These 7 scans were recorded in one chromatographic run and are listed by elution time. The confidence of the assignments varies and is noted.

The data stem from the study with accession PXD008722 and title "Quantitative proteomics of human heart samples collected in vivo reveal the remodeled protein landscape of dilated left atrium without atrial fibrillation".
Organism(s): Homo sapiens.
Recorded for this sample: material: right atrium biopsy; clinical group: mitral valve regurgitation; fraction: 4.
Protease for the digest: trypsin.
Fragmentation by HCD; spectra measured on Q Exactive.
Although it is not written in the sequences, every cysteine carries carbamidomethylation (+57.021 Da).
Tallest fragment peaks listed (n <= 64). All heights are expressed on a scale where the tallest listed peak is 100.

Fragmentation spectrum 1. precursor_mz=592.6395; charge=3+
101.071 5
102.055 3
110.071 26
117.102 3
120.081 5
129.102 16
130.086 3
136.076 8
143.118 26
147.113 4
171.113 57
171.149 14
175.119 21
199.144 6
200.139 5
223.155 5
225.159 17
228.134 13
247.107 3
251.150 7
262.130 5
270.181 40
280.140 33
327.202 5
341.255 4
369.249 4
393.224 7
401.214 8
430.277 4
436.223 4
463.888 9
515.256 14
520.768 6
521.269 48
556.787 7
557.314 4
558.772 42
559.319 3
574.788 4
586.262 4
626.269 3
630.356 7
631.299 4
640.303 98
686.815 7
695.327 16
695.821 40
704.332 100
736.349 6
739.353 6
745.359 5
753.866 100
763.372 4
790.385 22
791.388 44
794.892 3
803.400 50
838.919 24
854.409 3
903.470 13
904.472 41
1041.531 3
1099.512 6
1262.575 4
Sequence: VAVVQYSGTGQQ(deam)RPER
Conf.: 0.50
Competing matches: VAVVQYSGTGQ(deam)QRPER [0.45]
Fragment annotation, taking the likeliest candidate: 101.07 is immonium Q; 102.06 is immonium E; 136.08 is immonium Y; 143.12 is a2; 171.11 is b2; 171.15 is int(VV-CO); 175.12 is y1; 199.14 is int(VV); 200.14 is int(VQ-CO); 228.13 is int(VQ); 270.18 is b3; 327.20 is int(VVQ); 341.26 is a4; 369.25 is b4; 401.21 is y3; 436.22 is y7²⁺; 515.26 is y9²⁺; 557.31 is y4; 558.77 is y10²⁺; 631.30 is y11-H2O²⁺; 640.30 is y11²⁺; 695.33 is y12-H2O²⁺; 695.82 is y12-NH3²⁺; 704.33 is y12²⁺; 745.36 is y13-NH3²⁺; 753.87 is y13²⁺; 794.89 is y14-NH3²⁺; 803.40 is y14²⁺; 838.92 is y15²⁺; 854.41 is y7-NH3; 1099.51 is y10-NH3; 1262.58 is y11-NH3

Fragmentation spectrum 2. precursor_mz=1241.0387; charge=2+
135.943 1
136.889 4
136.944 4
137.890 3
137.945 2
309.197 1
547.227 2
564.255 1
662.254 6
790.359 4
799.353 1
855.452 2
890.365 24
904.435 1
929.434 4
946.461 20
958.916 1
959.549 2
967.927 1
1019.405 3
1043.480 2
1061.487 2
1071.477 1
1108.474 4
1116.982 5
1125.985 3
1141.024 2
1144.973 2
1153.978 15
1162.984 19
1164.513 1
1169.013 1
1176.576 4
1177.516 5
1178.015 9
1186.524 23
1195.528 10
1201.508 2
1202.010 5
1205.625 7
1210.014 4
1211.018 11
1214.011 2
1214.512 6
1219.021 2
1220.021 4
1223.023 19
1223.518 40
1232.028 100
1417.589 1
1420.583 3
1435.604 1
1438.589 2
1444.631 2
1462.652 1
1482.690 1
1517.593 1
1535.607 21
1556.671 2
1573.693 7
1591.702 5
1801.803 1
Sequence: TECRDIDECLQN(deam)GRICNNGR
Conf.: 0.90
Mods: deamidation on N12
Molecular formula: C94H157N35O38S3
Theoretical neutral mass: 2480.0591 Da
Fragment annotation: 547.23 is b4; 662.25 is b5; 890.37 is b7; 929.43 is y8-NH3; 946.46 is y8; 958.92 is y16-H2O²⁺; 967.93 is y16²⁺; 1019.41 is b8; 1061.49 is y9; 1116.98 is y18-H2O²⁺; 1125.99 is y18²⁺; 1144.97 is b19-H2O²⁺; 1153.98 is b19²⁺; 1232.03 is precursor-H2O²⁺; 1420.58 is b11; 1462.65 is y12; 1517.59 is b12-H2O; 1535.61 is b12; 1573.69 is y13-H2O; 1591.70 is y13; 1801.80 is y15-H2O

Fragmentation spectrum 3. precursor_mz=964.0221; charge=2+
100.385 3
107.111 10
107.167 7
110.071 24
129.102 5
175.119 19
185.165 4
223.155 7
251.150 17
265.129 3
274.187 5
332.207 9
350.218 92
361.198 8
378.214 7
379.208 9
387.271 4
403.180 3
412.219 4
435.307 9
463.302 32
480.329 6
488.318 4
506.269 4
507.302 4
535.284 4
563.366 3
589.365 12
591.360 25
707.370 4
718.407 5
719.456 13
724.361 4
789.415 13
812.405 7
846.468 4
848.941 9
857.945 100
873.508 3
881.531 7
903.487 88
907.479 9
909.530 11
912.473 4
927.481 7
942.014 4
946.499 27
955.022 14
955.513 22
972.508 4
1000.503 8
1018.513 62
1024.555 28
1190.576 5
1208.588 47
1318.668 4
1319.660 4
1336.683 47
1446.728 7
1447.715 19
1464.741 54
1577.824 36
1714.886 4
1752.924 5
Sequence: LVHLQKW(kyn)DGQETTLVR
Conf.: 0.90
Mods: oxidation to kynurenine on W7
Molecular formula: C85H139N25O26
Theoretical neutral mass: 1926.0323 Da
Fragment annotation: 110.07 is immonium H; 175.12 is y1; 185.17 is a2; 223.16 is int(HL-CO); 251.15 is int(HL); 274.19 is y2; 332.21 is b3-H2O; 350.22 is b3; 379.21 is int(HLQ); 387.27 is y3; 435.31 is a4; 463.30 is b4; 488.32 is y4; 507.30 is int(HLQK); 563.37 is a5; 589.37 is y5; 591.36 is b5; 718.41 is y6; 719.46 is b6; 724.36 is y12-NH3²⁺; 789.42 is y13²⁺; 846.47 is y7; 848.94 is y14-H2O²⁺; 857.95 is y14²⁺; 881.53 is a7; 903.49 is y8; 907.48 is y15²⁺; 909.53 is b7; 955.02 is precursor-H2O²⁺; 955.51 is precursor-NH3²⁺; 1000.50 is y9-H2O; 1018.51 is y9; 1024.56 is b8; 1190.58 is y10-H2O; 1208.59 is y10; 1318.67 is y11-H2O; 1319.66 is y11-NH3; 1336.68 is y11; 1446.73 is y12-H2O; 1447.72 is y12-NH3; 1464.74 is y12; 1577.82 is y13; 1714.89 is y14; 1752.92 is b15

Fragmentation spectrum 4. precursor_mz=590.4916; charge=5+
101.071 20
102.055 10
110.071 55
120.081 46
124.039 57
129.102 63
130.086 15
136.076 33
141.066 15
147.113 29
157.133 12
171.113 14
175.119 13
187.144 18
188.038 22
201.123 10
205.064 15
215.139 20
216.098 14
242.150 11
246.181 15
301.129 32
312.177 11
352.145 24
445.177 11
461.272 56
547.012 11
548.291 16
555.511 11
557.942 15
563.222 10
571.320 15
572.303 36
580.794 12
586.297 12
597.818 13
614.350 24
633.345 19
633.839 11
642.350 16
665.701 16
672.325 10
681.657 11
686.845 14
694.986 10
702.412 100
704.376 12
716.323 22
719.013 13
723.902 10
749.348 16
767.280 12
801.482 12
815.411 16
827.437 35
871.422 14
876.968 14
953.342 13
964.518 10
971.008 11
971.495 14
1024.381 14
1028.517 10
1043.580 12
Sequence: GM(ox)YHFDADAVEHLHHKGNAVLQSQVK at M+1
Conf.: 0.90
Mods: oxidation on M2
Molecular formula: C129H195N39O39S
Theoretical neutral mass: 2946.4195 Da
Fragment annotation: 101.07 is immonium Q; 102.06 is immonium E; 110.07 is immonium H; 120.08 is immonium F; 129.10 is y1-H2O; 130.09 is y1-NH3; 136.08 is immonium Y; 141.07 is b2-CH4SO; 147.11 is y1; 171.11 is int(AV); 205.06 is b2; 216.10 is int(QS); 242.15 is int(LQ); 246.18 is y2; 301.13 is int(YH); 461.27 is y4; 563.22 is int(YHFD); 571.32 is y5-H2O; 572.30 is y5-NH3; 665.70 is y18³⁺; 702.41 is y6; 716.32 is b19³⁺; 749.35 is b20³⁺; 767.28 is b6; 801.48 is y7; 953.34 is b8; 1024.38 is b9; 1043.58 is y10

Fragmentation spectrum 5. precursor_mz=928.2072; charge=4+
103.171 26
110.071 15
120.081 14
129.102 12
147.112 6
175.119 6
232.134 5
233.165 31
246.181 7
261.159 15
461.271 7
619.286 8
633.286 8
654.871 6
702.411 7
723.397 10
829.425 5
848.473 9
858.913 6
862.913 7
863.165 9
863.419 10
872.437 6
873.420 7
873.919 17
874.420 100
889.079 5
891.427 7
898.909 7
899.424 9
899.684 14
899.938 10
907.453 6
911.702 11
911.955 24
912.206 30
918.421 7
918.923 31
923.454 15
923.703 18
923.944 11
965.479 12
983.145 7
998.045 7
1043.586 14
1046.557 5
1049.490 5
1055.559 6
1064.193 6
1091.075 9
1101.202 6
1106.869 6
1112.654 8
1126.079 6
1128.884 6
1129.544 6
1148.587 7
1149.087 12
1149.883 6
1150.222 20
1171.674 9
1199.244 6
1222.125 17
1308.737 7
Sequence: LFEENKGM(ox)YHFDADAVEHLHHKGNAVLQSQVK at M+2
Conf.: 0.95
Mods: oxidation on M8
Molecular formula: C164H247N47O50S
Theoretical neutral mass: 3706.7951 Da
Fragment annotation: 110.07 is immonium H; 120.08 is immonium F; 129.10 is y1-H2O; 147.11 is y1; 233.17 is a2; 246.18 is y2; 261.16 is b2; 461.27 is y4; 633.29 is b5; 654.87 is y12²⁺; 702.41 is y6; 723.40 is y13²⁺; 848.47 is y15²⁺; 889.08 is b22³⁺; 911.70 is precursor-CH4SO⁴⁺; 911.96 is precursor-CH4SO⁴⁺ 13C; 912.21 is precursor-CH4SO⁴⁺ 13C2; 923.45 is precursor-NH3⁴⁺; 923.70 is precursor-NH3⁴⁺ 13C; 983.15 is y26³⁺; 998.05 is y18²⁺; 1043.59 is y10; 1046.56 is y19-H2O²⁺; 1055.56 is y19²⁺; 1091.08 is y20²⁺; 1106.87 is y29³⁺; 1148.59 is y21²⁺; 1149.09 is y21²⁺ 13C; 1149.88 is y30³⁺; 1150.22 is y30³⁺ 13C; 1171.67 is y11; 1222.13 is y22²⁺; 1308.74 is y12

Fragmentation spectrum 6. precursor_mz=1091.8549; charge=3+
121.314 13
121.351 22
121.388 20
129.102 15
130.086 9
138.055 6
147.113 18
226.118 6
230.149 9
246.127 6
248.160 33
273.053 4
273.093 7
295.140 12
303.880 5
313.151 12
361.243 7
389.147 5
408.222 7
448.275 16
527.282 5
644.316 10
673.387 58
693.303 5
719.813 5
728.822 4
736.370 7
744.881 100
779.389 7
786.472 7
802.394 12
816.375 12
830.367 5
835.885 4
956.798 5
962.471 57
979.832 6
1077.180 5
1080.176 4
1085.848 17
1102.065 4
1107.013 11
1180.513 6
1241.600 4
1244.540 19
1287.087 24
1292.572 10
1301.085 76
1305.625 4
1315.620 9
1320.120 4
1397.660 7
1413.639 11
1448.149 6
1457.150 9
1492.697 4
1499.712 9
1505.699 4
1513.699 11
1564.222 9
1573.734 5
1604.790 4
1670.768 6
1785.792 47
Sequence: CIDVRPGYCYTALTN(deam)GRCSNQLPQSITK
Conf.: 0.85
Mods: deamidation on N15
Molecular formula: C137H221N41O46S3
Theoretical neutral mass: 3272.5377 Da
Fragment annotation: 129.10 is y1-H2O; 130.09 is y1-NH3; 147.11 is y1; 226.12 is int(PQ); 230.15 is y2-H2O; 246.13 is a2; 248.16 is y2; 295.14 is int(PQS-H2O); 313.15 is int(PQS); 361.24 is y3; 389.15 is b3; 448.28 is y4; 527.28 is int(PQSIT); 644.32 is b5; 673.39 is y6; 693.30 is b11²⁺; 719.81 is b12-H2O²⁺; 728.82 is b12²⁺; 736.37 is y13-NH3²⁺; 744.88 is y13²⁺; 786.47 is y7; 802.39 is y14²⁺; 835.89 is b14²⁺; 962.47 is y25³⁺; 1085.85 is precursor-H2O³⁺; 1180.51 is b20²⁺; 1244.54 is b21²⁺; 1292.57 is b22-NH3²⁺; 1301.09 is b22²⁺; 1315.62 is y23²⁺; 1413.64 is b24²⁺; 1448.15 is b25-H2O²⁺; 1457.15 is b25²⁺; 1513.70 is b26²⁺; 1564.22 is b27²⁺; 1670.77 is b14; 1785.79 is b15

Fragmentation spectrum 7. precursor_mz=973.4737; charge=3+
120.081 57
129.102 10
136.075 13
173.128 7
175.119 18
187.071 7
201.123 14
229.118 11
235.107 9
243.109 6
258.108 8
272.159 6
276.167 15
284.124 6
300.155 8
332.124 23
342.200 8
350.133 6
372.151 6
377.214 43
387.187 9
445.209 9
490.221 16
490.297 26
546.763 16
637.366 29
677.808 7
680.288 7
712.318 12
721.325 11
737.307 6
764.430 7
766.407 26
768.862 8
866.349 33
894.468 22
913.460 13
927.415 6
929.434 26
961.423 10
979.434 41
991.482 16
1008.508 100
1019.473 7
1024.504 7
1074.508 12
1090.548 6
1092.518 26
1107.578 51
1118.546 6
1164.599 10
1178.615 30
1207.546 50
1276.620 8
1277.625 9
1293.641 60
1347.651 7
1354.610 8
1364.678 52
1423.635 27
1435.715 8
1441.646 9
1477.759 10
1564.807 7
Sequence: TP(ox)SSYGAGELLDFSLADAVNQEFLTTR
Conf.: 0.70
Fragment annotation: 120.08 is immonium F; 136.08 is immonium Y; 173.13 is int(SL-CO); 175.12 is y1; 187.07 is int(GE); 201.12 is int(SL); 229.12 is int(LD); 235.11 is int(FS); 243.11 is int(NQ); 258.11 is int(QE); 272.16 is int(SLA); 276.17 is y2; 284.12 is b3-H2O; 300.16 is int(GEL); 332.12 is int(DFS-H2O); 342.20 is int(LLD); 350.13 is int(DFS); 372.15 is int(NQE); 377.21 is y3; 387.19 is int(SLAD); 490.30 is y4; 637.37 is y5; 680.29 is b7; 737.31 is b8; 766.41 is y6; 866.35 is b9; 894.47 is y7; 961.42 is b10-H2O; 979.43 is b10; 991.48 is y8-NH3; 1008.51 is y8; 1074.51 is b11-H2O; 1090.55 is y9-NH3; 1092.52 is b11; 1107.58 is y9; 1178.62 is y10; 1207.55 is b12; 1276.62 is y11-NH3; 1277.63 is y11-NH3 13C; 1293.64 is y11; 1347.65 is y12-NH3; 1354.61 is b13; 1364.68 is y12; 1423.64 is b14-H2O; 1441.65 is b14; 1477.76 is y13; 1564.81 is y14